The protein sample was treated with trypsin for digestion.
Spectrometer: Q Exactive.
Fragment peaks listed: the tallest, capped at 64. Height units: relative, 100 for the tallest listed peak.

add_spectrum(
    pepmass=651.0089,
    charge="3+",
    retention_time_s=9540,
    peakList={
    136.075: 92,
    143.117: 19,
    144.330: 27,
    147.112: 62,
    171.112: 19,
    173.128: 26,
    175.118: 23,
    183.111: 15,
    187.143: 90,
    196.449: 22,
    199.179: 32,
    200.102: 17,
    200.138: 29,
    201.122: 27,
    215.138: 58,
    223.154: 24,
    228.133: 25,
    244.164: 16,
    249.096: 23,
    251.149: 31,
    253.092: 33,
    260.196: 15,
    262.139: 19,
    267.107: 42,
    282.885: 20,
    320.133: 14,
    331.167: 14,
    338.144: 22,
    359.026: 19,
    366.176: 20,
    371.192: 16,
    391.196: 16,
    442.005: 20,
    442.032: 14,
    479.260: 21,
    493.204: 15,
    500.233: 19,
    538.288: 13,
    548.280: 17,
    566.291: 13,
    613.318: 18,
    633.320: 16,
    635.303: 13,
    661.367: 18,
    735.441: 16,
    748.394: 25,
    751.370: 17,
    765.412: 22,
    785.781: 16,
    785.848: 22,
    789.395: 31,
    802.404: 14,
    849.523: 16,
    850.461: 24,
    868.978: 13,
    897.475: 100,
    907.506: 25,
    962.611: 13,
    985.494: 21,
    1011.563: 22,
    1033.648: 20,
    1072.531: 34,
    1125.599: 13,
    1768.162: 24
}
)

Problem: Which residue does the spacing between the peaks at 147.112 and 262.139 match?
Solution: Taking the difference yields 115.027, in agreement with aspartate (D), residue mass 115.027.

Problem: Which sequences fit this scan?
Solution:
- DHLLSISLSGYINYLDK (prob. 99%)

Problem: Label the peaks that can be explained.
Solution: 136.075 Y immonium; 147.112 y1; 253.092 b2; 262.139 y2; 366.176 b3; 391.196 YIN internal; 479.260 b4; 538.288 y4; 548.280 b5-H2O; 566.291 b5; 635.303 y5-NH3; 661.367 b6-H2O; 748.394 b7-H2O; 765.412 y6; 985.494 y8; 1072.531 y9

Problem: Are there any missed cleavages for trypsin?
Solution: Zero.

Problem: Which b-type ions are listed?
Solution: b2, b3, b4 and b5.

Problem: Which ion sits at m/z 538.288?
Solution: m/z 538.288 is assigned as y4, that is, the last 4 residues (YLDK), charge 1+.